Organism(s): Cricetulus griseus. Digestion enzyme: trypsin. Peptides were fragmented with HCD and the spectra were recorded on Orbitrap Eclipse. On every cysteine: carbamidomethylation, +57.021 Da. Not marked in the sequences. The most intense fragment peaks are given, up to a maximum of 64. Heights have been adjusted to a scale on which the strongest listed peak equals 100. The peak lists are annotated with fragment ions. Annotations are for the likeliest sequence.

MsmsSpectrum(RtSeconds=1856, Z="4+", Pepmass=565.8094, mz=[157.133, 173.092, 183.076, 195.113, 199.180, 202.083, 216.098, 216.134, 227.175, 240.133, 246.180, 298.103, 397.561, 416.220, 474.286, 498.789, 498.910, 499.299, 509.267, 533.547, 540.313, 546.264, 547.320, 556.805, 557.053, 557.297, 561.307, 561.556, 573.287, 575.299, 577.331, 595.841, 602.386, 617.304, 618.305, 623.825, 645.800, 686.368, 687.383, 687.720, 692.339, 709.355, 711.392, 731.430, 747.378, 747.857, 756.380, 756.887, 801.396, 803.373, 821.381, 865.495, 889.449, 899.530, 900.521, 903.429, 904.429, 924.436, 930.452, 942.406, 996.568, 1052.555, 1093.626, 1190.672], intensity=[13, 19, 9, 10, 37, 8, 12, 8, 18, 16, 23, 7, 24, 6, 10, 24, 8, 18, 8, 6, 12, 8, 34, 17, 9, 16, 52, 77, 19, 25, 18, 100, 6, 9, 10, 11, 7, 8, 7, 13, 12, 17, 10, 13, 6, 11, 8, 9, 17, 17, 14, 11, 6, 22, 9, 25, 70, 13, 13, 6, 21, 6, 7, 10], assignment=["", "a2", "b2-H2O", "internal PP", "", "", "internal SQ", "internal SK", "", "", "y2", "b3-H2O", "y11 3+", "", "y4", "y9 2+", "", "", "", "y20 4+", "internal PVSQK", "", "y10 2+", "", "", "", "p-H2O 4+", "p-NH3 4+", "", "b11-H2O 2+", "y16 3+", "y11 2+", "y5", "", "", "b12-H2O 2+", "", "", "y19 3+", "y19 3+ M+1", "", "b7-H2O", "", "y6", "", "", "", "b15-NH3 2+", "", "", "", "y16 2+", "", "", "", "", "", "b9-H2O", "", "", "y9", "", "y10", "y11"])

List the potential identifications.
- EADSKPVSQKPPPPAEKVEVK | high